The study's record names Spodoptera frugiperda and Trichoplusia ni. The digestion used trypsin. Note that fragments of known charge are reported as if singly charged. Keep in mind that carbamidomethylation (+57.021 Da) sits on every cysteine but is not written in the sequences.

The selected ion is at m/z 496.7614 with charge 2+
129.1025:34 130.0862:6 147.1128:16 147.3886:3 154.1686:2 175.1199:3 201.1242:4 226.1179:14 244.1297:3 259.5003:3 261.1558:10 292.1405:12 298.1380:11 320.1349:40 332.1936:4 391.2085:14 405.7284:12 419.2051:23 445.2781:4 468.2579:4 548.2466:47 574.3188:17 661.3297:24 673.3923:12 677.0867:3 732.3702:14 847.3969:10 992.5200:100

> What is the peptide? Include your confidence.
(pyro)-QAHVELANK
How sure: high, 99%
Close rivals: -

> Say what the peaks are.
y1 (147.11) | y2 (261.16) | y3 (332.19) | y4 (445.28) | y5 (574.32) | y6 (673.39) | y7^2 (405.73) | b3 (320.13) | b4 (419.21) | b5 (548.25) | b6 (661.33) | b7 (732.37) | y1-H2O (129.10) | y1-NH3 (130.09) | y2-NH3 (244.13) | a3 (292.14) | a4 (391.21) | prec (992.52)

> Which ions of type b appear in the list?
b3, b4, b5, b6 and b7.